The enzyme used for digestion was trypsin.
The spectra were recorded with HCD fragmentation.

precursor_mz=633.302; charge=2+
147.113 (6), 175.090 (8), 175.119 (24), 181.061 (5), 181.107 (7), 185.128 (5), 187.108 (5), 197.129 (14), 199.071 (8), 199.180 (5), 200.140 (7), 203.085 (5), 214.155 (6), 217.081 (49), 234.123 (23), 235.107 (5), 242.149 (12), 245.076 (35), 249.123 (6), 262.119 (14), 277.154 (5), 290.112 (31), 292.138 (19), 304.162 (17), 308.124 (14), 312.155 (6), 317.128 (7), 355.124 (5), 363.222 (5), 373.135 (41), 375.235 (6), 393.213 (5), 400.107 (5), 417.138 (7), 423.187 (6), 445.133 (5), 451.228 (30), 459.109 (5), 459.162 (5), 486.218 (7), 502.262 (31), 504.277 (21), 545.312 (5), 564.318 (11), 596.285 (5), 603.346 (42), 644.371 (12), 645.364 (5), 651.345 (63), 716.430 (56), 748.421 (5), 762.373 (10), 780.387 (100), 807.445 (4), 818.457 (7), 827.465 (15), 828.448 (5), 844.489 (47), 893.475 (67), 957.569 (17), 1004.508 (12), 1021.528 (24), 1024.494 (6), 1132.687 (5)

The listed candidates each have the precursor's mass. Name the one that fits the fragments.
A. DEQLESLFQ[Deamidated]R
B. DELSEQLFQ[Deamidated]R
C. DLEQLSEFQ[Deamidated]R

Answer: A
Matched b and y ions per candidate: 11 for A, 6 for B and 5 for C.

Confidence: 0.99
What each peak is:
* 175.12 = y1
* 304.16 = y2
* 451.23 = y3
* 564.32 = y4
* 651.35 = y5
* 780.39 = y6
* 893.48 = y7
* 1021.53 = y8
* 245.08 = b2
* 373.14 = b3
* 486.22 = b4
* 762.37 = y6-H2O
* 1004.51 = y8-NH3
* 502.26 = y8-H2O²⁺
* 355.12 = b3-H2O
* 217.08 = a2
* 214.16 = internal QL-CO
* 242.15 = internal QL